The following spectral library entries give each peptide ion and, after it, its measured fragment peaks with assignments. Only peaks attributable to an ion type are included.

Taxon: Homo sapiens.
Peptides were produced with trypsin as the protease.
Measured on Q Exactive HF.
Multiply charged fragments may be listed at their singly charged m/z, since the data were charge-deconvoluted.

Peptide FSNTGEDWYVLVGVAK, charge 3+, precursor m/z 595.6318
[147.11, 20] [y1] [159.09, 82] [Imm-W] [185.17, 40] [int. VL-CO] [213.16, 22] [int. VL] [218.15, 40] [y2] [235.14, 22] [int. YV-CO] [256.17, 17] [int. VGV] [263.14, 24] [int. YV]
[270.18, 18] [int. LVG] [317.22, 16] [y3] [374.24, 45] [y4] [473.31, 48] [y5] [586.39, 100] [y6] [685.45, 60] [y7] [848.51, 17] [y8] [920.33, 22] [b8-NH3]
ID confidence: 99%

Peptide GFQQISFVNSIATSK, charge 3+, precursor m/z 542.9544
[147.11, 49] [y1] [159.09, 13] [y3-H2O++] [173.13, 29] [int. IS-CO] [177.10, 73] [a2] [183.11, 17] [int. IS-H2O] [185.13, 12] [int. IA] [201.12, 24] [int. IS] [205.10, 25] [b2]
[207.11, 21] [int. SF-CO] [214.15, 10] [int. QI-CO] [234.14, 40] [y2] [235.11, 36] [int. SF] [242.15, 17] [int. QI] [257.12, 33] [int. QQ] [276.13, 13] [int. FQ] [315.16, 15] [int. NSI]
[333.16, 16] [b3] [335.19, 39] [y3] [388.22, 14] [y4-H2O] [406.23, 80] [y4] [461.21, 14] [b4] [519.31, 23] [y5] [606.35, 41] [y6] [703.37, 19] [y7-NH3]
[720.39, 100] [y7] [819.45, 25] [y8]
ID confidence: 99%

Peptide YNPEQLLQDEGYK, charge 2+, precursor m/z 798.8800
[147.11, 90] [y1] [278.11, 48] [b2] [355.16, 78] [int. PEQ] [478.23, 27] [y4-H2O] [611.26, 37] [y5] [660.32, 35] [y11++] [739.32, 42] [y6] [852.40, 100] [y7]
[965.48, 40] [y8] [1319.63, 38] [y11]
ID confidence: 99%

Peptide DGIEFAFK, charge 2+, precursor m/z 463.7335
[145.06, 17] [a2] [147.11, 62] [y1] [173.06, 20] [b2] [276.17, 16] [y2-H2O] [294.18, 100] [y2] [330.14, 20] [int. EFA-H2O] [348.15, 41] [int. EFA] [365.22, 62] [y3]
[512.29, 51] [y4] [623.32, 49] [y5-H2O] [641.33, 99] [y5] [754.41, 12] [y6]
ID confidence: 99%